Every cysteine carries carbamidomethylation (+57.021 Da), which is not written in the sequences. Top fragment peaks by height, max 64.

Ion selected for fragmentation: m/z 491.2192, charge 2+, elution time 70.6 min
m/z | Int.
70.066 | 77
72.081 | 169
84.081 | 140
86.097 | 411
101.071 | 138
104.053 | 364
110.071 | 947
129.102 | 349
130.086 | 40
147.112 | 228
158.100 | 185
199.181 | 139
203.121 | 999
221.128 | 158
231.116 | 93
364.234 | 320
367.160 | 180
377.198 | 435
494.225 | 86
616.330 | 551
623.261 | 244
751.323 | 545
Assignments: 72.08 -> imm(V), 101.07 -> imm(Q), 104.05 -> imm(M), 203.12 -> a2, 231.12 -> b2, 367.16 -> y6-H2O²⁺, 494.23 -> y4, 623.26 -> y5, 751.32 -> y6
Assignment: MVQEMMGR - 90%
PTMs: none
Chemical formula: C38H68N12O12S3
Theoretical neutral mass: 980.4242 Da
Matched intensity: 41%
Bond coverage: 3 of 7
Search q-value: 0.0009
Protein match: Putative beta-barrel assembly-enhancing protease (PP_1232, Q88NH7)
Protein's organism: Pseudomonas putida
Neutral mass: 980.424 Da
Residues the ladder does not order: M1-V2, M5-R8

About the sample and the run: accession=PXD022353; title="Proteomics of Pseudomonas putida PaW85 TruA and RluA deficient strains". The sample under study is from Pseudomonas putida KT2440. Recorded for this sample: strain: PaW85 (KT2440 isogenic); material: whole cells; genotype: truA deletion; medium: M9 glucose + casamino acids; time: mid-log phase. The peptides result from digestion with trypsin. Instrument of acquisition: LTQ Orbitrap XL.